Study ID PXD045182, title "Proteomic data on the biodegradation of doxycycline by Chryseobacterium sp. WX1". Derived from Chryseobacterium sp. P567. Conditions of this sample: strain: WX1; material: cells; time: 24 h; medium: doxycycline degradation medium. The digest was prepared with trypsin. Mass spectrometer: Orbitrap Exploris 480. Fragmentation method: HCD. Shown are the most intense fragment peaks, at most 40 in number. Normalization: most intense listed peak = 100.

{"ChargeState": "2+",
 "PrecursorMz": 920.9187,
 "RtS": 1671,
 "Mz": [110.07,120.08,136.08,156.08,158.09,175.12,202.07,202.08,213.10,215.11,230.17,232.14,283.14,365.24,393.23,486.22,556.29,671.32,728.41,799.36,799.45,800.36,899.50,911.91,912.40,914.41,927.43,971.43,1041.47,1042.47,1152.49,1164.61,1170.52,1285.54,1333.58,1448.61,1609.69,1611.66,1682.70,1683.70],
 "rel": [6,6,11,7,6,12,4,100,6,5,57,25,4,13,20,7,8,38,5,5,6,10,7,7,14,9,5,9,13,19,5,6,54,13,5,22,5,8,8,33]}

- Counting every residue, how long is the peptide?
  It contains 13 residues.

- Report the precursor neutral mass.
  1839.823 Da, i.e. (m/z − 1.00728) × 2.

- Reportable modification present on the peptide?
  Affirmative: a TMT 6/10/11-plex tag on the N-terminus.

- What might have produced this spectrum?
  [+229.1629]-YYDENGAQYFEGR (confident)

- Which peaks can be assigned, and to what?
  230.17 tag ion, 1170.52 b8, 671.32 b3, 232.14 y2, 1448.61 y12, 393.23 b1, 1042.47 b7, 912.40 precursor-NH3²⁺, 1041.47 y9, 1285.54 y11, 365.24 a1, 175.12 y1, 136.08 imm Y, 800.36 b4, 971.43 b6, 914.41 b5, 556.29 b2, 911.91 precursor-H2O²⁺, 120.08 imm F, 158.09 y1-NH3, 1152.49 y10-H2O, 927.43 y8, 1333.58 b9, 1609.69 b11, 799.36 y6, 215.11 y2-NH3

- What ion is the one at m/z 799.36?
  m/z 799.36 is due to y6, that is, the last 6 residues (QYFEGR), charge 1+.

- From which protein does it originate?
  dITP/XTP pyrophosphatase (rdgB, A0AAD0YY68, Chryseobacterium indologenes), residues 122 to 134.

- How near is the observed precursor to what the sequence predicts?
  The error is -2.1 ppm relative to the theoretical m/z of 920.9206.

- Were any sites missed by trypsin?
  Zero missed sites.